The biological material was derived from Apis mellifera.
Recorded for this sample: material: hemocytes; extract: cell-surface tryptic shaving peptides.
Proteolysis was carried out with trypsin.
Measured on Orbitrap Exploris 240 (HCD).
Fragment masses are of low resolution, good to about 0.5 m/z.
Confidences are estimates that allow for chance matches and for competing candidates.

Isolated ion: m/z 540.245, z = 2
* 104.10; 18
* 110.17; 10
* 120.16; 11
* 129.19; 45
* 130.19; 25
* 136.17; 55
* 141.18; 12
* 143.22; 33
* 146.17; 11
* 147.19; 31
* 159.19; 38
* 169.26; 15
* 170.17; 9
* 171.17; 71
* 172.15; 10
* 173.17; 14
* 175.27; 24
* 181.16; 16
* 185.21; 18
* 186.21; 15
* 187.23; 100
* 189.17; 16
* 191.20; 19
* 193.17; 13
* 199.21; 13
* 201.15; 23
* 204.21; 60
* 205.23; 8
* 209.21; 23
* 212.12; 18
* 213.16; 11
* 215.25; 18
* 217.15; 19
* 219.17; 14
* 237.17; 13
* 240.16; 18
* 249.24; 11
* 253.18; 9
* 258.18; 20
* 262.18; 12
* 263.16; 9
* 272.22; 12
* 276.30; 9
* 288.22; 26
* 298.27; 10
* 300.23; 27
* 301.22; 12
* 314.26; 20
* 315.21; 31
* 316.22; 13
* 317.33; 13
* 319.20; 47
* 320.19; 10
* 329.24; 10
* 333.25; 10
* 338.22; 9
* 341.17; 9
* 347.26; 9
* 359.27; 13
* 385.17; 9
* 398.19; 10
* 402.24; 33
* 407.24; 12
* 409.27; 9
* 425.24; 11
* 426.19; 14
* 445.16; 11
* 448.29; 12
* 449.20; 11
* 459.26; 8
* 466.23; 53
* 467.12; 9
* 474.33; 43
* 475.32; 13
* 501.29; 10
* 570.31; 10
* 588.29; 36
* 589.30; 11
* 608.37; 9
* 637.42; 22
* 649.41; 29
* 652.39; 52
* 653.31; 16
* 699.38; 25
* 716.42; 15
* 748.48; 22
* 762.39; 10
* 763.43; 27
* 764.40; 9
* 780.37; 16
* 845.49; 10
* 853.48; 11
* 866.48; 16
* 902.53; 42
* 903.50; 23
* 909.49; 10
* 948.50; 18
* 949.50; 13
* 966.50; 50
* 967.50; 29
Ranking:
* LGEQWM[Oxidation]DGK | 99%
Modified residues: oxidation on M6; Calculated monoisotopic mass: 1078.4753 Da; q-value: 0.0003; From protein: Hemocytin isoform X1 (LOC411597, A0A7M7GRN2); Position in protein: 3470-3478; Taxon: Apis mellifera; Measured neutral mass: 1078.475 Da
Fragment assignments:
129.19	y1-H2O
143.22	a2
147.19	y1
159.19	immonium W
171.17	b2
204.21	y2
272.22	a3
300.23	b3
319.20	y3
448.29	y4-H2O
466.23	y4
467.12	y4 13C
652.39	y5
653.31	y5 13C
762.39	y6-H2O
780.37	y6
909.49	y7
966.50	y8
967.50	y8 13C